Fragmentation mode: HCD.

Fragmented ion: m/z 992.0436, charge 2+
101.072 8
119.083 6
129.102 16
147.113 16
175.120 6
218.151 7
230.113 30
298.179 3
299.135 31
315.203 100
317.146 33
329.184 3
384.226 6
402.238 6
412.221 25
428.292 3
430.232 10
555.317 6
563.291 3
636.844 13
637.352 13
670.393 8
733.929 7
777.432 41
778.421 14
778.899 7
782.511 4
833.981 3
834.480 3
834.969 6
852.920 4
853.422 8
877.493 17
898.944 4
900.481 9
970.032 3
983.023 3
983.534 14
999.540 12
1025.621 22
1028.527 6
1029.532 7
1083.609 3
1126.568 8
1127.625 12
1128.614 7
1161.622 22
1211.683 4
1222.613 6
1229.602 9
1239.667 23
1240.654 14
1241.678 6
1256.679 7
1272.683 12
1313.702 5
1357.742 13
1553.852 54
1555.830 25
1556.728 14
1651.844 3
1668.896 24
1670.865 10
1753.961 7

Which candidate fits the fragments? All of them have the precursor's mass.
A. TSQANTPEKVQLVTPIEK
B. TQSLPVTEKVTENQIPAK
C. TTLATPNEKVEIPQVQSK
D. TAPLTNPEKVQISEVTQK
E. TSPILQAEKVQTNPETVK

Choice B (TQSLPVTEKVTENQIPAK). b and y ions matched to peaks: 3 for A, 21 for B, 1 for C, 1 for D and 3 for E.

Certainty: very high
Fragment matches:
* 101.07 = imm. Q
* 129.10 = y1-H2O+
* 147.11 = y1+
* 218.15 = y2+
* 230.11 = b2+
* 298.18 = y3-NH3+
* 299.14 = b3-H2O+
* 315.20 = y3+
* 317.15 = b3+
* 329.18 = internal QSL
* 402.24 = a4+
* 412.22 = b4-H2O+
* 428.29 = y4+
* 430.23 = b4+
* 555.32 = y10-H2O++
* 670.39 = y6+
* 777.43 = y14++
* 833.98 = y15++
* 834.48 = y15++ M+1
* 877.49 = y16++
* 900.48 = y8+
* 983.02 = p-H2O++
* 983.53 = p-NH3++
* 999.54 = y9+
* 1083.61 = b10+
* 1127.63 = y10+
* 1239.67 = y11-NH3+
* 1256.68 = y11+
* 1313.70 = b12+
* 1357.74 = y12+
* 1553.85 = y14+
* 1651.84 = b15-NH3+
* 1668.90 = b15+
* 1753.96 = y16+